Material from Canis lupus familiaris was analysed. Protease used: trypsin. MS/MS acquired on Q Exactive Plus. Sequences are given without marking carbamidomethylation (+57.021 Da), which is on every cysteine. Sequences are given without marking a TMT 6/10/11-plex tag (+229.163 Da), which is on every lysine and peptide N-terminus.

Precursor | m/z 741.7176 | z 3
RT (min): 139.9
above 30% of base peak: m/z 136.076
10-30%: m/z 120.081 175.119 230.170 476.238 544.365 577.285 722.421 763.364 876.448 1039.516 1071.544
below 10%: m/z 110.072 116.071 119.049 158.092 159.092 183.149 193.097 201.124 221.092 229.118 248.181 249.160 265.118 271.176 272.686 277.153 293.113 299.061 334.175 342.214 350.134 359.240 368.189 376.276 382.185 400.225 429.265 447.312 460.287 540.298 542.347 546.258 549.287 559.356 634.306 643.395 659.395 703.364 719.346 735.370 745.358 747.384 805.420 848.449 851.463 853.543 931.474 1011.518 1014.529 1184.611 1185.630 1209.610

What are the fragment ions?
ion	m/z
y1	175.119
y3	359.240
y4	460.287
y5	559.356
y6	722.421
y7	851.463
y8	1014.529
y9	1071.544
b2	476.238
b3	577.285
b4	763.364
b5	876.448
b6	1039.516
b8	1209.610
y1-NH3	158.092
y2-NH3	271.176
y3-NH3	342.214
b4-H2O	745.358
a3	549.287
a4	735.370
a5	848.449
a6	1011.518
internal-GY-CO	193.097
internal-VT	201.124
internal-GY	221.092
internal-LY-CO	249.160
internal-YE-CO	265.118
internal-LY	277.153
internal-YE	293.113
internal-YLG	334.175
internal-GYE	350.134
immonium Y	136.076
immonium W	159.092
cleaved tag	230.170

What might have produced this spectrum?
MDTWLYLGYEYVTALR - confident

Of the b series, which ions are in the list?
b2, b3, b4, b5, b6 and b8.